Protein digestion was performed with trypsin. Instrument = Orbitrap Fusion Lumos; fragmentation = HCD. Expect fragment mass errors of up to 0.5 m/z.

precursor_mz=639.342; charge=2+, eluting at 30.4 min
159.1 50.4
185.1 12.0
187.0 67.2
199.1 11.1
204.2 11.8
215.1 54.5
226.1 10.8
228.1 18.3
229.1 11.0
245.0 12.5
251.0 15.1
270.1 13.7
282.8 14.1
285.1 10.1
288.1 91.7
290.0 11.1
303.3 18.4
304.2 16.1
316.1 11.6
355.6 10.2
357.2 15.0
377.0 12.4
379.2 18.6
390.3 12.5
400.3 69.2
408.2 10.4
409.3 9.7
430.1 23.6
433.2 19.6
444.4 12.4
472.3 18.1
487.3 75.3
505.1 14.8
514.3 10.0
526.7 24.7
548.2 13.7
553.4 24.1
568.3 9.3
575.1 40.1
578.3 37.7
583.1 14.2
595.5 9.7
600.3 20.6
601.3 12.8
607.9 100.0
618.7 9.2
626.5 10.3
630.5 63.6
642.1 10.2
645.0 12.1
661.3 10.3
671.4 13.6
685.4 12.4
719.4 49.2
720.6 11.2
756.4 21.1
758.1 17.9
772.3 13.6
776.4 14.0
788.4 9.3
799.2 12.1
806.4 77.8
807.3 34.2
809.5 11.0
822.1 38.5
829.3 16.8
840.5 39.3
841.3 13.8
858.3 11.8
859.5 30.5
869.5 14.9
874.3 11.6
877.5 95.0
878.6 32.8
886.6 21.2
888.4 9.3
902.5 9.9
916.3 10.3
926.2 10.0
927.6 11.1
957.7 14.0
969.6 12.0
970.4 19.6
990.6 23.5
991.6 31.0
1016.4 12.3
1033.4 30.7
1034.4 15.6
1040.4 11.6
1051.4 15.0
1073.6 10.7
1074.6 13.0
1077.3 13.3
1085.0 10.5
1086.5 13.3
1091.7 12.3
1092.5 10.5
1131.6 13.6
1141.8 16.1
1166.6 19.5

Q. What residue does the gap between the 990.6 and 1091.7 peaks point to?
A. They sit 101.1 apart, and that matches threonine (T) (residue mass 101.0).

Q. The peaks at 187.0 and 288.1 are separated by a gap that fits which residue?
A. The spacing of 101.1 matches threonine (T), whose residue mass is 101.0.

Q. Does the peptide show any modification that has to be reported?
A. Negative.

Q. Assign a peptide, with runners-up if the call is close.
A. SVTLASTMSPGVK [almost certain]

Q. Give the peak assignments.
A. y3 at 303.3, y4 at 400.3, y5 at 487.3, y7 at 719.4, y8 at 806.4, y9 at 877.5, y10 at 990.6, y11 at 1091.7, b2 at 187.0, b3 at 288.1, b5 at 472.3, b12 at 1131.6, y2-H2O at 228.1, y6-H2O at 600.3, y8-H2O at 788.4, y11-H2O at 1073.6, b3-H2O at 270.1, a2 at 159.1, precursor-H2O^2 at 630.5, y8 isotope at 807.3, y9 isotope at 878.6, y11 isotope at 1092.5

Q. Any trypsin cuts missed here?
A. None present.

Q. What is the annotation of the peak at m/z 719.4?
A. Peak m/z 719.4 -> y7: the last 7 residues (TMSPGVK), charge 1+.